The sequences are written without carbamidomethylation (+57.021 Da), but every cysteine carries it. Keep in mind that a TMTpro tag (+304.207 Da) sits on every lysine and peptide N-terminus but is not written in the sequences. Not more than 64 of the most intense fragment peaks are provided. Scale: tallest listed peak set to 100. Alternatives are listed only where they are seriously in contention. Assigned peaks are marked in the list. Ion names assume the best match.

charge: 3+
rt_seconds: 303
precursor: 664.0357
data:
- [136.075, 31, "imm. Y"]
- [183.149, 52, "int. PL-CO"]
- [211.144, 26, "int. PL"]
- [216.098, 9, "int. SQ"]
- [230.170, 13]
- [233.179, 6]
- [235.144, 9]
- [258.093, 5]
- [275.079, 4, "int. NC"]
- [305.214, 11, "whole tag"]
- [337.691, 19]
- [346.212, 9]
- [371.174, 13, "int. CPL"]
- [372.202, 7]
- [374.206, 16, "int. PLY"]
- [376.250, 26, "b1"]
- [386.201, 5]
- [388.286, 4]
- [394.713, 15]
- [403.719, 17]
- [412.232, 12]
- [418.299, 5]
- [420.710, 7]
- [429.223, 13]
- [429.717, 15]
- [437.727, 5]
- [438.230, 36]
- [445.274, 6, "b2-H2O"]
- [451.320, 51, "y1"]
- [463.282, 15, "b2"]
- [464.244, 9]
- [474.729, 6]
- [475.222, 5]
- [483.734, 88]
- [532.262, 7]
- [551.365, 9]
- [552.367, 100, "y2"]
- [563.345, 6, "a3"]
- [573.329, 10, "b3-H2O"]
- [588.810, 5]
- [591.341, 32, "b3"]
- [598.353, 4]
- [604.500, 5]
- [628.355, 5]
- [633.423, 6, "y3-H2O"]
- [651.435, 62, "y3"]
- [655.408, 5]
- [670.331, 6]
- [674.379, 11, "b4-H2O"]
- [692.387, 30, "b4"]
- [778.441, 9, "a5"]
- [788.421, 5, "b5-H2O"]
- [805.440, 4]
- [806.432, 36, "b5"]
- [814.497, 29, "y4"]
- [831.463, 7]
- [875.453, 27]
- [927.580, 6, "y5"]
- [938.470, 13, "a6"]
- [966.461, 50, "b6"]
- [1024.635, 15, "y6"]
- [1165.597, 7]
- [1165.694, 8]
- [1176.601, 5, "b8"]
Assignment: ASQTNCPLYVTK 99%
Modified residues: only the fixed ones; Monoisotopic mass: 1989.0850 Da; Bonds covered: 11 of 11; From protein: Dihydropyrimidinase-related protein 3 (DPYSL3, Q14195); Species: Homo sapiens; Precursor neutral mass: 1989.085 Da; Order not shown by the fragments: none

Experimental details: Organism(s): Homo sapiens. The sample: run type: fraction series; material: spinal cord tissue; extract: high-pH reversed-phase peptide fraction; fraction: 05. For digestion, trypsin was used. Acquisition: HCD on Orbitrap Astral.